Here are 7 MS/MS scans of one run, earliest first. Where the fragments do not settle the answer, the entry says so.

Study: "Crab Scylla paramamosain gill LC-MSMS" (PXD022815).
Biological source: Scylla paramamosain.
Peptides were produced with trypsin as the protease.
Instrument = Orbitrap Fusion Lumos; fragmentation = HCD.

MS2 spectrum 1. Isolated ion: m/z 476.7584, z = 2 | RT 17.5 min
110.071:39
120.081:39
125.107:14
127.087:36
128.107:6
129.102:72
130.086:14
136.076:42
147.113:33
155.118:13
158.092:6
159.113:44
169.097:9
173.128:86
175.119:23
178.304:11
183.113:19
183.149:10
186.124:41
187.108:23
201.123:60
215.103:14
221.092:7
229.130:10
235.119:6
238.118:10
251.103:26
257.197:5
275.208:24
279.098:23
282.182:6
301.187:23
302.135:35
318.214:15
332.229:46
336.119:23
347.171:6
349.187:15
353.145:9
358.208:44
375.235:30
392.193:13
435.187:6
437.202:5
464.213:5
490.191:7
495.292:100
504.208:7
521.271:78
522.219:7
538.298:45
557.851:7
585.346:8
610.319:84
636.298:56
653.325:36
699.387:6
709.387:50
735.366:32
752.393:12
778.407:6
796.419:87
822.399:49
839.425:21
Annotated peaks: 129.102 y1-H2O | 130.086 y1-NH3 | 136.076 imm(Y) | 147.113 y1 | 159.113 SV-CO internal | 169.097 SV-H2O internal | 173.128 a2 | 183.113 b2-H2O | 187.108 SV internal | 201.123 b2 | 215.103 VD internal | 221.092 YG internal | 229.130 GK[Carbamyl] internal | 251.103 DY-CO internal | 279.098 DY internal | 282.182 b3-H2O | 301.187 y2-NH3 | 302.135 SVD internal | 318.214 y2 | 336.119 DYG internal | 358.208 y3-NH3 | 375.235 y3 | 392.193 YGK[Carbamyl] internal | 435.187 VDYG internal | 521.271 y4-NH3 | 538.298 y4 | 636.298 y5-NH3 | 653.325 y5 | 735.366 y6-NH3 | 752.393 y6 | 822.399 y7-NH3 | 839.425 y7
Top hit: LSVDYGK[Carbamyl]K
Assignment confidence: fairly confident
Other contenders: none found
Modified residues: carbamylation on K7 | Backbone bonds with an ion: 7 of 7

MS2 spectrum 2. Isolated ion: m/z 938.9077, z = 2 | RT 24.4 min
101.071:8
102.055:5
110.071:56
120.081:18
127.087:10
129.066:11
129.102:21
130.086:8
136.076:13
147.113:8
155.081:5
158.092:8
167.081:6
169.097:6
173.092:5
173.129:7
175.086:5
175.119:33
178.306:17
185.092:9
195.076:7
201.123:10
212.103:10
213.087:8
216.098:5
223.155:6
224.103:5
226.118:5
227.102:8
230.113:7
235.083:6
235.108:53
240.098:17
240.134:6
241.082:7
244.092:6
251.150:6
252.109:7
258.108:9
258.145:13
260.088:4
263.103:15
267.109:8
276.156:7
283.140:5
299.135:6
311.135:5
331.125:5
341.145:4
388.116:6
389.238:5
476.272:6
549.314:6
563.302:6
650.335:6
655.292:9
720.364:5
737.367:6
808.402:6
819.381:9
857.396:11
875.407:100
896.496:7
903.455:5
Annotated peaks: 101.071 imm(Q) | 102.055 imm(E) | 120.081 imm(F) | 129.102 y1-H2O | 130.086 y1-NH3 | 147.113 y1 | 212.103 AAS-H2O internal | 230.113 AAS internal | 235.108 a2 | 258.145 y2-H2O | 263.103 b2 | 276.156 y2 | 389.238 y3 | 476.272 y4 | 563.302 y5 | 650.335 y6 | 737.367 y7 | 808.402 y8
Top hit: DFEQEM[Oxidation]TTAASSSSLEK
Assignment confidence: confident
Other contenders: none found
Modified residues: oxidation on M6 | Backbone bonds with an ion: 9 of 16 | Termini: one end was not made by the enzyme

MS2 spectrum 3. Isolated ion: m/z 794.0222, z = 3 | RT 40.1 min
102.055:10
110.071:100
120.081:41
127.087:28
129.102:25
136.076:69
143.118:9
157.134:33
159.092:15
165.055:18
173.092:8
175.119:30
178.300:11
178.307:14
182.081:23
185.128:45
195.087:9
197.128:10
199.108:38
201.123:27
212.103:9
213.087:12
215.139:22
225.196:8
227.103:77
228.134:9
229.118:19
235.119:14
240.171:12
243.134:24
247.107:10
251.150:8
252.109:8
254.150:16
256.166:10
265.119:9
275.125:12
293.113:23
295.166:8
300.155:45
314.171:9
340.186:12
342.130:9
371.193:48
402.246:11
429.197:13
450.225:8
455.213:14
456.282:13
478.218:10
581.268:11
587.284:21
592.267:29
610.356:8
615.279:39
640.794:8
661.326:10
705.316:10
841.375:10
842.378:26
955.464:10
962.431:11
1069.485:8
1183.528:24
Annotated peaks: 102.055 imm(E) | 110.071 imm(H) | 127.087 a2 | 136.076 imm(Y) | 159.092 imm(W) | 182.081 y1 | 295.166 y2 | 340.186 PEI internal | 342.130 DPE internal | 450.225 a4 | 455.213 PEID internal | 478.218 b4 | 587.284 a5 | 592.267 b10++ | 615.279 b5 | 640.794 b11++ | 705.316 b12++ | 841.375 b7 | 1069.485 b9 | 1183.528 b10
Top hit: GPWHHPEIDNPEYTADPELY
Assignment confidence: fairly confident
Other contenders: none found
Modified residues: none | Backbone bonds with an ion: 9 of 19 | Termini: one end was not made by the enzyme

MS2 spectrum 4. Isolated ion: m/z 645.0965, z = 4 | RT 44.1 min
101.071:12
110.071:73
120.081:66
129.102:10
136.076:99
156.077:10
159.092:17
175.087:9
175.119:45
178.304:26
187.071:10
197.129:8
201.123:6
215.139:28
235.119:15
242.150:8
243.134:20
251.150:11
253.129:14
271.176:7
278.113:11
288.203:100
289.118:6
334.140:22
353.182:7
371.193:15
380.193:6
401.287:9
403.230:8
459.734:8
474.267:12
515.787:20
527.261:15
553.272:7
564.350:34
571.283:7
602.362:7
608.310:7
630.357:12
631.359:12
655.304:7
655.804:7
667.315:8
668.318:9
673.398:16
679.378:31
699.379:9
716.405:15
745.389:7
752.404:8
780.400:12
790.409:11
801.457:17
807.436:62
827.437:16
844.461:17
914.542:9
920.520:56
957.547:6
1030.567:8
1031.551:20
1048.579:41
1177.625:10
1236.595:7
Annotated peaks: no ion series assigned
Top hit: unassigned

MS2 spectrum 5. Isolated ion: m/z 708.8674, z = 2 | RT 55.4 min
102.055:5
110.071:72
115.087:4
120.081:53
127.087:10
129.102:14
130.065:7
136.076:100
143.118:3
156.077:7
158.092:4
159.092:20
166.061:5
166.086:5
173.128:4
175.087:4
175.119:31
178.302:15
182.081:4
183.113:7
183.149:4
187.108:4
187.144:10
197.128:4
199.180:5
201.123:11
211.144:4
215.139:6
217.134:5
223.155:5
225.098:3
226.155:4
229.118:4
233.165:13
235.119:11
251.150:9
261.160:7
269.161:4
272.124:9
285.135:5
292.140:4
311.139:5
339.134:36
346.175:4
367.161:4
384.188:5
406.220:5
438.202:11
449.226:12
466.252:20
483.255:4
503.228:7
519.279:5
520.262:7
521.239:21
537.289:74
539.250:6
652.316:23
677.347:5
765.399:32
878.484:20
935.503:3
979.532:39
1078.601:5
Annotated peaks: 110.071 imm(H) | 120.081 imm(F) | 136.076 imm(Y) | 158.092 y1-NH3 | 173.128 VT-CO internal | 175.119 y1 | 183.113 VT-H2O internal | 187.144 TI-CO internal | 197.128 TI-H2O internal | 201.123 VT internal | 215.139 TI internal | 229.118 ID internal | 292.140 PGH internal | 311.139 a2 | 339.134 b2 | 438.202 b3 | 449.226 y4-NH3 | 466.252 y4 | 520.262 y5-NH3 | 521.239 b4-H2O | 537.289 y5 | 539.250 b4 | 652.316 y6 | 765.399 y7 | 878.484 y8 | 979.532 y9 | 1078.601 y10
Top hit: [Formyl]-FYVTIIDAPGHR
Assignment confidence: fairly confident
Other contenders: none found
Modified residues: formylation on the N-terminus | Backbone bonds with an ion: 8 of 11

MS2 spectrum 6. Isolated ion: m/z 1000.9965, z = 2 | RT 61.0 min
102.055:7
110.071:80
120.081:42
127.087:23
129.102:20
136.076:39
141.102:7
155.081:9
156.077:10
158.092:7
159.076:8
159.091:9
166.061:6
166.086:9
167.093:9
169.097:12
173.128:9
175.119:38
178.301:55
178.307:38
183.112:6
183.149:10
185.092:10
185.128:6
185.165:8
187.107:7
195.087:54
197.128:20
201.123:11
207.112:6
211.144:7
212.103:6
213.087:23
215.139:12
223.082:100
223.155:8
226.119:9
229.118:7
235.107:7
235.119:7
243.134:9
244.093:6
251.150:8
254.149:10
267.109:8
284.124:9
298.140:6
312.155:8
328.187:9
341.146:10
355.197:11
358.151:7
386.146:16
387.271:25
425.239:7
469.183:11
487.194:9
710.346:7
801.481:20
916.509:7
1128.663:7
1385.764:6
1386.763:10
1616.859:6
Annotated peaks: 102.055 imm(E) | 110.071 imm(H) | 136.076 imm(Y) | 158.092 y1-NH3 | 169.097 SV-H2O internal | 175.119 y1 | 187.107 SV internal | 195.087 a2 | 201.123 LD-CO internal | 215.139 EL-CO internal | 223.082 b2 | 229.118 LD internal | 243.134 EL internal | 328.187 LVD internal | 358.151 a3 | 386.146 b3 | 387.271 y3 | 469.183 b4-H2O | 487.194 b4 | 801.481 y7 | 916.509 y8 | 1128.663 y10 | 1385.764 y13 | 1386.763 y13 iso1
Top hit: [Formyl]-GHYTEGAELVDSVLDVIR
Assignment confidence: leaning
Other contenders: none found

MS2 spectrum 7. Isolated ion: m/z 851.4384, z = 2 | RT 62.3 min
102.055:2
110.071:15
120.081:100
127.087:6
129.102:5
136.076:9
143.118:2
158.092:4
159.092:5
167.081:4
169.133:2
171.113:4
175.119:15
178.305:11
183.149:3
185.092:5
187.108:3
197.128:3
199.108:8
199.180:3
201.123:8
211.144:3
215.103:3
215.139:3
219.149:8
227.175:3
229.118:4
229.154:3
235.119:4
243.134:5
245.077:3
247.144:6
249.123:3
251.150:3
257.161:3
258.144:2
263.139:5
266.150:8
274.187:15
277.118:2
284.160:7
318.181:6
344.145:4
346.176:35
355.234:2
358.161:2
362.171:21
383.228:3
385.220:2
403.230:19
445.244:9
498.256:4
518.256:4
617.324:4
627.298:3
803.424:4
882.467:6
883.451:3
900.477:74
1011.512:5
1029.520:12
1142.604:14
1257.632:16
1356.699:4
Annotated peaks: 102.055 imm(E) | 120.081 imm(F) | 158.092 y1-NH3 | 167.081 PS-H2O internal | 171.113 a2 | 175.119 y1 | 185.092 PS internal | 187.108 SV internal | 199.108 b2 | 201.123 DL-CO internal | 215.103 VD internal | 215.139 LE-CO internal | 219.149 VF-CO internal | 229.118 DL internal | 243.134 LE internal | 245.077 DE internal | 247.144 VF internal | 257.161 y2-NH3 | 266.150 PSV-H2O internal | 274.187 y2 | 284.160 PSV internal | 318.181 a3 | 344.145 VDE internal | 346.176 b3 | 358.161 DLE internal | 362.171 FVD internal | 383.228 PSVV internal | 385.220 y3-H2O | 403.230 y3 | 445.244 b4 | 498.256 PSVVD internal | 518.256 y4 | 617.324 y5 | 627.298 PSVVDE internal | 803.424 y7 | 882.467 y8-H2O | 883.451 y8-NH3 | 900.477 y8 | 1011.512 y9-H2O | 1029.520 y9 | 1142.604 y10 | 1257.632 y11 | 1356.699 y12
Top hit: [Formyl]-AVFVDLEPSVVDEVR
Assignment confidence: fairly confident
Other contenders: none found
Modified residues: formylation on the N-terminus | Backbone bonds with an ion: 12 of 14